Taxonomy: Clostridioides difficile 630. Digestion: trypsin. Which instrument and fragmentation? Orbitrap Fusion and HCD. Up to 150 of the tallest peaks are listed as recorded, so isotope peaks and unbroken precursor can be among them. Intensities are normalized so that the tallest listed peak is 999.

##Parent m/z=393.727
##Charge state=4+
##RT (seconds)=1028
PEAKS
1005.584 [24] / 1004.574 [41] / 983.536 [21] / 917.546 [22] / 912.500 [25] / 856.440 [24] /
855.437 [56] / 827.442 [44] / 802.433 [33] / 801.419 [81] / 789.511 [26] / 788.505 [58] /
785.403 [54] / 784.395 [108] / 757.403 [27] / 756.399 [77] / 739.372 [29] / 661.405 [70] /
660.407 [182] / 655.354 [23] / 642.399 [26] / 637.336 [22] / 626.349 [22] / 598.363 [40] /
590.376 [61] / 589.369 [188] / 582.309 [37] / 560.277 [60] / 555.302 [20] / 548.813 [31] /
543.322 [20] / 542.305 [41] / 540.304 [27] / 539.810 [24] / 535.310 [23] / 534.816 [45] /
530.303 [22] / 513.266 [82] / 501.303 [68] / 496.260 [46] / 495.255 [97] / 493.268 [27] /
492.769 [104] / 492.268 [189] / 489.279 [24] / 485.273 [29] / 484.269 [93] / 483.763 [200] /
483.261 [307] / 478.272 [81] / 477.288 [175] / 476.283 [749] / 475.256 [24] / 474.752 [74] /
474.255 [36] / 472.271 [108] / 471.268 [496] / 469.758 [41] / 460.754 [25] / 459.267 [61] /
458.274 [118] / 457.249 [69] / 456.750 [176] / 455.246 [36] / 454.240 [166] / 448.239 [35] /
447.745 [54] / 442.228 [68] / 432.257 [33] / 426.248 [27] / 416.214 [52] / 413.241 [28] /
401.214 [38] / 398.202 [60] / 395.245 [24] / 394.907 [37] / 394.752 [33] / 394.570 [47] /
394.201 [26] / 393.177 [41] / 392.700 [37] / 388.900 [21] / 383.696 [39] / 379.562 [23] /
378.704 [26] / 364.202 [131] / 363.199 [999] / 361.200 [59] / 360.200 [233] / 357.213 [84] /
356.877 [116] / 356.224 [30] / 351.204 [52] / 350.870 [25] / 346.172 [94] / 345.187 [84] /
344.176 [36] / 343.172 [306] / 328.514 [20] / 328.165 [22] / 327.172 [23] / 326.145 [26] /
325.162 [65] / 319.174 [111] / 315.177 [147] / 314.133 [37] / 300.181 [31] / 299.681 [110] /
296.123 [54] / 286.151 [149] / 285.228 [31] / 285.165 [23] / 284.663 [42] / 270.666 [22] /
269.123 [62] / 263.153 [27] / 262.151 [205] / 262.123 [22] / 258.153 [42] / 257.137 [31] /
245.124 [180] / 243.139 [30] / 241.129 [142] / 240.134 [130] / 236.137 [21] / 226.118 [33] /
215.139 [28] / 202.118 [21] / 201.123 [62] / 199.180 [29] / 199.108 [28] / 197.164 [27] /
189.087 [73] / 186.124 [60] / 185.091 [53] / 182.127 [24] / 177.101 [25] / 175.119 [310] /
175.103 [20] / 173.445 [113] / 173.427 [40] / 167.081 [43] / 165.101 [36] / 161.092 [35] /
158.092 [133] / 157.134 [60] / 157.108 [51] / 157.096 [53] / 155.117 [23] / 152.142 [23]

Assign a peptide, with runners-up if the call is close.
REGKPSEKAILTSR (confident, 99%)

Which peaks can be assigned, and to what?
363.199: y3, 476.283: y4, 471.268: b4, 175.119: y1, 483.261: b9-H2O++, 343.172: b3, 262.151: y2, 483.763: b9-H2O++ 13C, 492.268: b9++, 589.369: y5, 660.407: y6, 245.124: y2-NH3, 456.750: b8++, 477.288: y4 13C, 454.240: b4-NH3, 286.151: b2, 315.177: a3, 158.092: y1-NH3, 364.202: y3 13C, 458.274: y4-H2O, 319.174: b6-H2O++, 784.395: b7, 472.271: b4 13C, 492.769: b9++ 13C, 346.172: y3-NH3, 484.269: b9-H2O++ 13C2, 345.187: y3-H2O, 513.266: internal-PSEKA, 756.399: a7, 189.087: internal-TS, 661.405: y6 13C, 457.249: b8++ 13C, 442.228: internal-KPSE, 325.162: b3-H2O, 269.123: b2-NH3, 590.376: y5 13C, 186.124: internal-GK, 788.505: y7, 785.403: b7 13C, 447.745: b8-H2O++, 296.123: internal-PSE-H2O, 157.096: internal-PS-CO, 185.091: internal-PS, 416.214: internal-SEKA, 157.108: y1-H2O, 167.081: internal-PS-H2O, 258.153: a2, 284.663: b5++, 542.305: y10-H2O++, 1004.574: y9, 383.696: b7-H2O++, 314.133: internal-PSE, 344.176: b3 13C, 455.246: b4-NH3 13C, 161.092: internal-TS-CO, 448.239: b8-NH3++, 548.813: b10++, 215.139: internal-LT, 263.153: y2 13C, 493.268: b9++ 13C2, 757.403: a7 13C, 789.511: y7 13C, 326.145: b3-NH3, 642.399: y6-H2O, 912.500: b8, 1005.584: y9 13C, 539.810: b10-H2O++, 285.165: b5++ 13C, 655.354: b6, 626.349: internal-PSEKAI, 637.336: b6-H2O, 917.546: y8, 983.536: b9, 236.137: b4++, 328.514: b9+++

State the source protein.
Polyribonucleotide nucleotidyltransferase (pnp, Q18BI4), residues 80 to 93.

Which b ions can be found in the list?
b2, b3, b4, b5, b6, b7, b8, b9 and b10.